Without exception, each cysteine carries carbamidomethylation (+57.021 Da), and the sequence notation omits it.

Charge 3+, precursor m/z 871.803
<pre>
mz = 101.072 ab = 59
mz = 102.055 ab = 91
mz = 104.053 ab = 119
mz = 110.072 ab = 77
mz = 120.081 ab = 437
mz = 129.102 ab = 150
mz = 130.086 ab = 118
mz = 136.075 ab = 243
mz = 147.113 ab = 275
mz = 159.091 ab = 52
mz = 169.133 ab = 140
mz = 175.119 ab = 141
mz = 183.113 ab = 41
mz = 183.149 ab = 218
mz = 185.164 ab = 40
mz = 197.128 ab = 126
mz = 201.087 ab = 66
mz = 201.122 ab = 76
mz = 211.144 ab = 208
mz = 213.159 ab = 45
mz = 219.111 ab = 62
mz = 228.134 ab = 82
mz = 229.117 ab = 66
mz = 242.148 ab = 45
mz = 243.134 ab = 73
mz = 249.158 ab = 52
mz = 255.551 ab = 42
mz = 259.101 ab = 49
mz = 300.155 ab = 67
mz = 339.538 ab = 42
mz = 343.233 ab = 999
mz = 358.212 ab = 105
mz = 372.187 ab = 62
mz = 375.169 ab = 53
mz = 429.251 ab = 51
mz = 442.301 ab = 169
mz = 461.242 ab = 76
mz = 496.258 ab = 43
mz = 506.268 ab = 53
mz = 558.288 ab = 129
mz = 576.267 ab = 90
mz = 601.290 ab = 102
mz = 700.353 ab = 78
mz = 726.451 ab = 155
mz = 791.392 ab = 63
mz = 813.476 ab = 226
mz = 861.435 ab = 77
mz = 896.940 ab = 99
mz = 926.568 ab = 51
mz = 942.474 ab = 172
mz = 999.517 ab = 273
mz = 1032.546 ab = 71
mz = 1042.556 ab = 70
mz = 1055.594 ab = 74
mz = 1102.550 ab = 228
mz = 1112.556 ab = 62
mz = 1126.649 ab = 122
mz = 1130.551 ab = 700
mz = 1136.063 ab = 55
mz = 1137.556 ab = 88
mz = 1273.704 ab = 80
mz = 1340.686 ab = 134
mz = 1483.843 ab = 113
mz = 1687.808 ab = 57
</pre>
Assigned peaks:
mz,ion
147.113,y1+ +K
343.233,y3+ +PV
442.301,y4+ +V
726.451,y7+ +GNL
813.476,y8+ +S
926.568,y9+ +L
1055.594,y10+ +E
1126.649,y11+ +A
1273.704,y12+ +F
1483.843,y14+ +PL
601.290,b5+
700.353,b6+ +V
942.474,b8+ +LE
999.517,b9+ +G
1130.551,b10+ +M
1340.686,b12+ +PL
1687.808,b15+ +FAE
129.102,y1-H2O+
130.086,y1-NH3+
1112.556,b10-H2O+
1102.550,a10+
169.133,int(VP-CO)
183.113,int(LS-H2O)
183.149,int(PL-CO)
185.164,int(VL-CO)
197.128,int(VP)
201.087,int(AE)
201.122,int(LS)
211.144,int(PL)
213.159,int(VL)
219.111,int(FA)
228.134,int(NL)
229.117,int(DI)
243.134,int(IE)
259.101,int(SGN)
300.155,int(LEG)
358.212,int(PLF)
372.187,int(LSGN)
429.251,int(PLFA)
461.242,int(LFAE)
558.288,int(PLFAE)
102.055,E immonium
104.053,M immonium
120.081,F immonium
Call: SRDIEVLEGMPLFAELSGNLVPVK
ID confidence: 0.99
Modifications: none | Calculated mass: 2612.3884 Da | Intensity explained: 82% | Bond coverage: 14 of 23 | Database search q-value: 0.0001 | Protein's organism: Mus musculus | Neutral mass: 2612.387 Da | Residues whose order the peaks leave open: S1-E5, L7-E8, P11-L12, G18-L20, P22-V23

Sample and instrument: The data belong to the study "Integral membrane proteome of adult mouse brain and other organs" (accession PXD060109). Sample source (organism): Mus musculus. Protease used: trypsin.